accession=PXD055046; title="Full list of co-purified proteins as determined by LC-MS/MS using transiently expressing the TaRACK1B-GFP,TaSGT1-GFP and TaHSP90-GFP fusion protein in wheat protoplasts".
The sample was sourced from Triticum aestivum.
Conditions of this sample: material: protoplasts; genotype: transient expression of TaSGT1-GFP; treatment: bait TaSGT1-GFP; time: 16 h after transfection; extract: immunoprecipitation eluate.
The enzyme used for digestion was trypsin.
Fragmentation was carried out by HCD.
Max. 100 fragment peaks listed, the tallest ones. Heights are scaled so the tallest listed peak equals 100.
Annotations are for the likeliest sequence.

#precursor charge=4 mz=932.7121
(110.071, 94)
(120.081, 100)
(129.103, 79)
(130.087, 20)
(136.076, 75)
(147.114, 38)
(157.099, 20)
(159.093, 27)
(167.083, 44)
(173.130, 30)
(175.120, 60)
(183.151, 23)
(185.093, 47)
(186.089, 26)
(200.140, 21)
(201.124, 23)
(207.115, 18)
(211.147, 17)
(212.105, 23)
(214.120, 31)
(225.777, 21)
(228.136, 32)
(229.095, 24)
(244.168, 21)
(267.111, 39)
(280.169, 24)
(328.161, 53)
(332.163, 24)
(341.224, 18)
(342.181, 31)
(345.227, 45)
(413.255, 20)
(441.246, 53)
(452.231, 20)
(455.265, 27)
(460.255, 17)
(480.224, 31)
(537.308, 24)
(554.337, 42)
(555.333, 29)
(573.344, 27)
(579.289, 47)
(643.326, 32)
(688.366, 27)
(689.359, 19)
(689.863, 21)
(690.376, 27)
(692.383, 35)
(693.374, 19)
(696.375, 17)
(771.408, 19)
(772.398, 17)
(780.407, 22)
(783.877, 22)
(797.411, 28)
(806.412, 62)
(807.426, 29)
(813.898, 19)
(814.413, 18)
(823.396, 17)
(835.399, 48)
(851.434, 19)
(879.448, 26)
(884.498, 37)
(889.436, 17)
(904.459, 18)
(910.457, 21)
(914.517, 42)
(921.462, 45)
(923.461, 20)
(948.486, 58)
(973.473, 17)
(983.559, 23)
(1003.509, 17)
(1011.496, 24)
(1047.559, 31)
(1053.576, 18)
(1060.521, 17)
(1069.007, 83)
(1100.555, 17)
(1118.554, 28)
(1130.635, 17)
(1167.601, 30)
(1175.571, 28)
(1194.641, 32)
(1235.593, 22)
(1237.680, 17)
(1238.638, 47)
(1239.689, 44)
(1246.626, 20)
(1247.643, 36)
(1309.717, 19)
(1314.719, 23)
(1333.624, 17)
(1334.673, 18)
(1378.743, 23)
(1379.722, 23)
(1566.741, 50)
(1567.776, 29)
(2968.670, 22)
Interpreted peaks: 175.12 y1 +R; 345.23 y3 +GL; 460.26 y4 +D; 573.34 y5 +I; 688.37 y6 +D; 835.40 y7 +M[Oxidation]; 948.49 y8 +L; 1047.56 y9 +V; 1194.64 y10 +F; 689.86 y12^2 +PS; 923.46 y26^3; 267.11 b2 +HE; 480.22 b5 +GGV; 579.29 b6 +V; 692.38 b7 +I; 806.41 b8 +N; 452.23 b9^2 +P; 1333.62 b15; 879.45 b19^2; 1011.50 b21^2 +TY; 1069.01 b22^2 +D; 1118.55 b23^2 +V; 1175.57 b24^2 +N; 555.33 y5-H2O; 771.41 y7-CH4SO; 983.56 y9-CH4SO; 1130.64 y10-CH4SO; 1314.72 y12-CH4SO; 1566.74 y30-NH3^2; 813.90 b18-H2O^2; 921.46 b20-NH3^2; 214.12 internal GGV; 332.16 internal PSF; 110.07 immonium H; 120.08 immonium F; 136.08 immonium Y
Proposed peptide: HEGGVVINPGSGTGAHSSITYDVNPSFVLM[Oxidation]DIDGLR (fairly high)
Modifications: oxidation on M30 | Chemical formula: C161H251N45O55S | Calculated mass: 3726.7948 Da | Precursor mass error: +6.6 ppm | Explained intensity: 45% | Bonds covered: 22 of 35 | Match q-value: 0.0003 | Stretches of unproven order: H1-E2, G3-V5, S11-A15, H16-I19, T20-Y21, P25-S26, G34-L35